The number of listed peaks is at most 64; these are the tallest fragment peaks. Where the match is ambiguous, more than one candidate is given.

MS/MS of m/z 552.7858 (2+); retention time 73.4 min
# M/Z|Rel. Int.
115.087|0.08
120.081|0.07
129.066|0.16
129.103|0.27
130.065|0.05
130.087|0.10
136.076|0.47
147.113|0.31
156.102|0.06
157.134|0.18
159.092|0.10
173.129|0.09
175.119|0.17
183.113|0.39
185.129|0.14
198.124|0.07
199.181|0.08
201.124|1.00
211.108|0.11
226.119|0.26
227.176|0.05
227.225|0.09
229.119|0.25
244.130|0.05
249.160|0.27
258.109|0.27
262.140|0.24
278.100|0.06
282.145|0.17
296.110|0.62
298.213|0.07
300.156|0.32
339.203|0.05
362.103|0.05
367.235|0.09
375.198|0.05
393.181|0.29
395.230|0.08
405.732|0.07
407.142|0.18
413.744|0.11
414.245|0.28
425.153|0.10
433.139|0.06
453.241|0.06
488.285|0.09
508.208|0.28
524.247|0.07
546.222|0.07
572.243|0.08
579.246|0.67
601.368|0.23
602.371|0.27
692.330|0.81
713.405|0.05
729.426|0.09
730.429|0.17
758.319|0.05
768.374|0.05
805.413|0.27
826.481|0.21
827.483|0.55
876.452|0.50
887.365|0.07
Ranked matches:
1. EVALLADMDK - 99%
Modifications: none; Calculated mass: 1103.5533 Da; Mass error: +3.4 ppm; Bonds covered: 8 of 9; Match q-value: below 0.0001; Protein: Spermatogenesis-associated serine-rich protein 2 (spats2, A2VD26); Residues: 250-259; Order not fixed by the main ion series: E1-V2
Annotated peaks: 129.10 [y1-H2O]; 130.09 [y1-NH3]; 147.11 [y1]; 157.13 [AL-CO internal]; 185.13 [AL internal]; 199.18 [LL-CO internal]; 201.12 [a2]; 211.11 [b2-H2O]; 227.18 [LL internal]; 229.12 [b2]; 244.13 [y2-H2O]; 262.14 [y2]; 282.15 [b3-H2O]; 298.21 [ALL internal]; 300.16 [b3]; 362.10 [DMD internal]; 393.18 [y3]; 395.23 [b4-H2O]; 433.14 [ADMD internal]; 508.21 [y4]; 579.25 [y5]; 692.33 [y6]; 805.41 [y7]; 876.45 [y8]
Likely co-fragmented peptide: YLPQLLAER, charge 2, m/z 551.82; its peaks: 175.12 [y1]; 375.20 [y3]; 488.29 [y4]; 601.37 [y5]; 729.43 [y6]; 826.48 [y7]

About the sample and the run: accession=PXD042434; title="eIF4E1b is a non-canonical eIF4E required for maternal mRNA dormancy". The sample is from Danio rerio. Digestion enzyme: trypsin. The fragmentation method was HCD.